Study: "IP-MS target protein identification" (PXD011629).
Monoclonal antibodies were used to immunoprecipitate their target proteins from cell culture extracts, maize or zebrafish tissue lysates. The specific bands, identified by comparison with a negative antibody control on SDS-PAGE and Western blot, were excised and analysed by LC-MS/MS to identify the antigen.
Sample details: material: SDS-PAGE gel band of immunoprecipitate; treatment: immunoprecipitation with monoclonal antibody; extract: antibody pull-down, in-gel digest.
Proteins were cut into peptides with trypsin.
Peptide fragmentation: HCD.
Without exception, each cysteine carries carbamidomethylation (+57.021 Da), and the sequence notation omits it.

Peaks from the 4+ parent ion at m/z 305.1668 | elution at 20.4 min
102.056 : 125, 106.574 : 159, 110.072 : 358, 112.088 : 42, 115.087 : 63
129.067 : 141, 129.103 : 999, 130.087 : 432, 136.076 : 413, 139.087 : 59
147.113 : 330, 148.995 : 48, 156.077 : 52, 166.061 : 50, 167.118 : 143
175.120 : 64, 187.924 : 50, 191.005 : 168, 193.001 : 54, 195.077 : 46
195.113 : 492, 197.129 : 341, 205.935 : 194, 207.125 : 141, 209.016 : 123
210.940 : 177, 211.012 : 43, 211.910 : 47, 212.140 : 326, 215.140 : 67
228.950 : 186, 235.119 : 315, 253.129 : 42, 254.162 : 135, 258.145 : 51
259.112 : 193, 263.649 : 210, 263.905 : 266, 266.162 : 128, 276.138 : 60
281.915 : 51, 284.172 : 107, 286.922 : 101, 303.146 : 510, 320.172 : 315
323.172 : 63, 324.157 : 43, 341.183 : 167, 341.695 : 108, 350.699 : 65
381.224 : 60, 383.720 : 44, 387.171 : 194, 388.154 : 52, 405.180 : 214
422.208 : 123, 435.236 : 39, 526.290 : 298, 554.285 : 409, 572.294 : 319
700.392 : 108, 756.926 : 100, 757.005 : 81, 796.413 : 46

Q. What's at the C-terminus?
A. The residue is lysine (K).

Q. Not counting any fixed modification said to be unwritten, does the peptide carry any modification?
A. Yes. Modification(s): oxidation on M2.

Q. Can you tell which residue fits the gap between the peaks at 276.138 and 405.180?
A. The spacing comes out at 129.042. That corresponds to glutamate (E), residue mass 129.043.

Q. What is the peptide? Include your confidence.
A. KM(ox)EIYRPHK
Reliability: 99%

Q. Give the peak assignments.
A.
102.056: imm(E)
110.072: imm(H)
112.088: imm(R-NH3)
129.103: y1-H2O
130.087: y1-NH3
136.076: imm(Y)
147.113: y1
212.140: b2-CH4SO
259.112: b2-NH3
266.162: y2-H2O
276.138: b2
284.172: y2
341.183: b3-CH4SO
350.699: y5++
381.224: y3
387.171: b3-H2O
388.154: b3-NH3
405.180: b3
554.285: YRPH internal
700.392: y5

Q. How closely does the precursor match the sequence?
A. Theoretical m/z 305.1669; mass error -0.5 ppm.

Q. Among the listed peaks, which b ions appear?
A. b2 and b3.